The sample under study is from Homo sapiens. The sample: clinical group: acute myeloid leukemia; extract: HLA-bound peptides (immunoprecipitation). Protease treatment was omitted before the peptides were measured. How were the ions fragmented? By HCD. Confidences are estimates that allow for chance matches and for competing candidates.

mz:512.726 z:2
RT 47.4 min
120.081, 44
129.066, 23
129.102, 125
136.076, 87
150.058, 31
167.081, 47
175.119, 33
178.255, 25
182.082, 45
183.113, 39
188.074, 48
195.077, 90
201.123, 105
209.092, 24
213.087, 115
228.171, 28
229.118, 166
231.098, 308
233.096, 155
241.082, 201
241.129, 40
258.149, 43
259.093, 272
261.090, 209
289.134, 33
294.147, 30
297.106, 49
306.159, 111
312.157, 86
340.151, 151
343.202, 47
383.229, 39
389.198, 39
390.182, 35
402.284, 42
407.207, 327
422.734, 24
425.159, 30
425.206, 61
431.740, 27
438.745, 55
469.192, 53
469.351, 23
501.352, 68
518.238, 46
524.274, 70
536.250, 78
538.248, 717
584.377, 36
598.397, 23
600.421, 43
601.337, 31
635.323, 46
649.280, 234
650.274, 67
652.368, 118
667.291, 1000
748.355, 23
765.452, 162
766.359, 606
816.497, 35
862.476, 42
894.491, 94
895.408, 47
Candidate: EEVEMTRM (near certain)
Protein's organism: Homo sapiens
Measured neutral mass: 1023.437 Da
Order not shown by the fragments: none
Peak annotations:
- 667.291: y5
- 538.248: y4
- 766.359: y6
- 407.207: y3
- 231.098: a2
- 259.093: b2
- 649.280: y5-H2O
- 241.082: b2-H2O
- 229.118: EV internal
- 233.096: MT internal
- 340.151: b3-H2O
- 306.159: y2
- 201.123: EV-CO internal
- 469.192: b4-H2O
- 895.408: y7
- 518.238: EMTR internal
- 389.198: y3-H2O
- 390.182: y3-NH3
- 289.134: y2-NH3
- 150.058: y1
- 748.355: y6-H2O
Likely interfering peptide: MEIKVKDY, 2+, precursor 513.27. Ions: y1 182.082, b2 261.090, y2 297.106, y3 425.206, y4 524.274, b5 601.337, y5 652.368, y6 765.452, y7 894.491